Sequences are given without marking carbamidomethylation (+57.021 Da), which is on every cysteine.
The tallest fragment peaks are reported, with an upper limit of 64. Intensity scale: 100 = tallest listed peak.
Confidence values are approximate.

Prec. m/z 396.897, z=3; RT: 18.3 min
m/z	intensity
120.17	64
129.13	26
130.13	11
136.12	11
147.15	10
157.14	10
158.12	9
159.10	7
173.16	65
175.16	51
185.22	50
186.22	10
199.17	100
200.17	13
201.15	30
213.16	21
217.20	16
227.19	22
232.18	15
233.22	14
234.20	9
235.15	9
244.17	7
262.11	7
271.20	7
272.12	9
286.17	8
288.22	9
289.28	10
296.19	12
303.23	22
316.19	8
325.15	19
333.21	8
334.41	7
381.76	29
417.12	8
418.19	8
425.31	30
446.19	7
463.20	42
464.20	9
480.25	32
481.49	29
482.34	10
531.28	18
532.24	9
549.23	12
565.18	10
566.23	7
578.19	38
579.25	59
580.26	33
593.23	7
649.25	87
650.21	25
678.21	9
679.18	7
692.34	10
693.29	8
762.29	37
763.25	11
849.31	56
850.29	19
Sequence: LILSLADCKR
Estimated probability: 99%
Not ruled out: none in contention
Elemental formula: C51H93N15O15S
Calculated mass: 1187.6696 Da
Backbone bonds with an ion: 8 of 9
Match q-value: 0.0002
Interpreted peaks:
m/z 175.16: y_1 +R
m/z 303.23: y_2 +K
m/z 463.20: y_3 +C
m/z 232.18: y_3 2+
m/z 578.19: y_4 +D
m/z 649.25: y_5 +A
m/z 325.15: y_5 2+
m/z 217.20: y_5 3+
m/z 762.29: y_6 +L
m/z 381.76: y_6 2+
m/z 849.31: y_7 +S
m/z 425.31: y_7 2+
m/z 227.19: b_2 +LI
m/z 157.14: y_1-H2O
m/z 286.17: y_2-NH3
m/z 446.19: y_3-NH3
m/z 593.23: b_6-H2O
m/z 199.17: a_2
m/z 464.20: y_3 isotope
m/z 650.21: y_5 isotope
m/z 763.25: y_6 isotope
m/z 850.29: y_7 isotope

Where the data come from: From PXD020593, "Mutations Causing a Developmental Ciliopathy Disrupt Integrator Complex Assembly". The study's record names Drosophila melanogaster and Homo sapiens. Peptides were produced with trypsin as the protease. MS/MS acquired on Orbitrap Fusion. Expect fragment mass errors of up to 0.5 m/z.